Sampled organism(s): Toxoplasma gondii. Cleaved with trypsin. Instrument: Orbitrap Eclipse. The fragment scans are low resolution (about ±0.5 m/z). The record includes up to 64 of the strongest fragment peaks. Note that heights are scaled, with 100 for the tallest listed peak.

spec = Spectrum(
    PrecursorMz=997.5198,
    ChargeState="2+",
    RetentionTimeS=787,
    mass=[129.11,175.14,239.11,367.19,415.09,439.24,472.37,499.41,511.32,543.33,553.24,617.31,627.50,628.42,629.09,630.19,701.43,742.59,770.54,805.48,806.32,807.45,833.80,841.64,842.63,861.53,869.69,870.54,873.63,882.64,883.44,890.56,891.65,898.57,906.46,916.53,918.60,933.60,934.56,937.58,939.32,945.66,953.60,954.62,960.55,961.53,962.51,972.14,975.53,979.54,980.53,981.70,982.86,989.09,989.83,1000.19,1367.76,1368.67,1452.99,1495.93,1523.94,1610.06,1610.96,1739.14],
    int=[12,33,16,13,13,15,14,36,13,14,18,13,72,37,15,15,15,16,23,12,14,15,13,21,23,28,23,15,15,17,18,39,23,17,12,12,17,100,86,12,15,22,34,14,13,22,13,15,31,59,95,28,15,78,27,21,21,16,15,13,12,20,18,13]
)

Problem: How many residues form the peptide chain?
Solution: The peptide is 18 residues long.

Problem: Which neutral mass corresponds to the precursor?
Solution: It is 1993.025 Da, since (m/z − 1.00728) × 2 gives that value.

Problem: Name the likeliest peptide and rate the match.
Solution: {"KQQSASSGSYEVDKPVKR": 0.99}

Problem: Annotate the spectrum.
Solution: 175.14 y1 | 499.41 y4 | 627.50 y5 | 742.59 y6 | 841.64 y7 | 1610.06 y15 | 805.48 y15++ | 869.69 y16++ | 933.60 y17++ | 472.37 b4 | 543.33 b5 | 861.53 b9 | 1367.76 b13 | 1495.93 b14 | 953.60 y8-NH3 | 628.42 y5 M+1 | 954.62 y8-NH3 M+1 | 1368.67 b13 M+1 | 1610.96 y15 M+1